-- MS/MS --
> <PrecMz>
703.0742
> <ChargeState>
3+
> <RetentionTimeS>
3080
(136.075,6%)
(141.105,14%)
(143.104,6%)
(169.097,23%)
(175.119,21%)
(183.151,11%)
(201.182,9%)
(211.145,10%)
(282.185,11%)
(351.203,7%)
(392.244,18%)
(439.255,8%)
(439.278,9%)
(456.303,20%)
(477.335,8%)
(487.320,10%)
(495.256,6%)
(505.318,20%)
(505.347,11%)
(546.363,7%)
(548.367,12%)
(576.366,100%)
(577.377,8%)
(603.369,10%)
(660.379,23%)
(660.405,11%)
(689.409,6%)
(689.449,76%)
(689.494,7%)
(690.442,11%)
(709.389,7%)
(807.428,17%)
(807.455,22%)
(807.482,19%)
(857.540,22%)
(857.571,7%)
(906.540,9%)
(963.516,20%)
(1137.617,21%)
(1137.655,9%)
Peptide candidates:
#1 [iTRAQ8plex]-SIAIPAISSGVFGFPLAR	confident, 99%
Mods: an iTRAQ 8-plex tag on the N-terminus | Matched intensity: 59% | Bond coverage: 9 of 17 | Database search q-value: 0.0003
Identified fragments: b3 = 576.366, b4 = 689.449, PA internal = 169.097, y6 = 660.379, b6 = 857.540, y7 = 807.455, y11 = 1137.617, y1 = 175.119, b1 = 392.244, a3 = 548.367, IP-CO internal = 183.151, IP internal = 211.145, y5 = 603.369, b2-H2O = 487.320, a2 = 477.335

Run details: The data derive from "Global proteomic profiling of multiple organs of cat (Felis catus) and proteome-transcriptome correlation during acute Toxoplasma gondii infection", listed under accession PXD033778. The sample material stems from Felis catus. Sample details: time: 7 days post-infection. Peptides were produced with trypsin as the protease. Data were collected on TripleTOF 5600.